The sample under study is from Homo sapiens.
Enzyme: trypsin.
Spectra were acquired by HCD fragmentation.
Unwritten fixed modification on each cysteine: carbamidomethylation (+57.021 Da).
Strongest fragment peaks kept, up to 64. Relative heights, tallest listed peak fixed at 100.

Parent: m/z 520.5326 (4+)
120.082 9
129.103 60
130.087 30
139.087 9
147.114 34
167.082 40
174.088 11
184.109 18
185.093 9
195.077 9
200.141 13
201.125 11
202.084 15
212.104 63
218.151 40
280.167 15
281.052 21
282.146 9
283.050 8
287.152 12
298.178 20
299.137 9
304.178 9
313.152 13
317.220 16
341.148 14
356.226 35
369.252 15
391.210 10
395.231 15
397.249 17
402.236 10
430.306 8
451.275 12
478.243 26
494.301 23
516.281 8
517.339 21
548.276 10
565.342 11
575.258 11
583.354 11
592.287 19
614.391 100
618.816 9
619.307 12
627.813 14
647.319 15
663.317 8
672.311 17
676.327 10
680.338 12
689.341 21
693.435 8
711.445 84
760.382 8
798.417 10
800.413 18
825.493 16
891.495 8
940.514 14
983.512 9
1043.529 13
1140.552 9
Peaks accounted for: 120.08 = imm. F | 129.10 = y1-18 | 130.09 = y1-17 | 147.11 = y1 | 167.08 = int(PS-18) | 174.09 = int(NS-28) | 184.11 = a2 | 185.09 = int(PS) | 195.08 = b2-17 | 200.14 = y2-18 | 201.13 = y2-17 | 202.08 = int(NS) | 212.10 = b2 | 218.15 = y2 | 280.17 = int(PSL-18) | 282.15 = int(PPS) | 298.18 = int(PSL) | 299.14 = b3 | 304.18 = int(FR) | 317.22 = y3 | 356.23 = y7^2 | 391.21 = int(SFR) | 395.23 = int(PPSL) | 397.25 = int(PSLV) | 430.31 = y4 | 478.24 = int(SSFR) | 494.30 = int(PPSLV) | 516.28 = prec-17^4 | 517.34 = y5 | 565.34 = int(PPSLVA) | 614.39 = y6 | 618.82 = b11-18^2 | 619.31 = b11-17^2 | 627.81 = b11^2 | 672.31 = b6-17 | 676.33 = b12-17^2 | 680.34 = int(PPQKDN) | 689.34 = b6 | 693.44 = y7-18 | 711.45 = y7 | 825.49 = y8 | 940.51 = y9
Peptide call: PNSSFRPPQKDNPPSLVAK
Certainty: 0.99
Close rivals: none in contention
PTMs: none
Formula: C92H147N27O28
Error: +5.0 ppm
Share of listed intensity explained: 78%
Residues the ladder does not order: P1-N2, S4-R6, P7-K10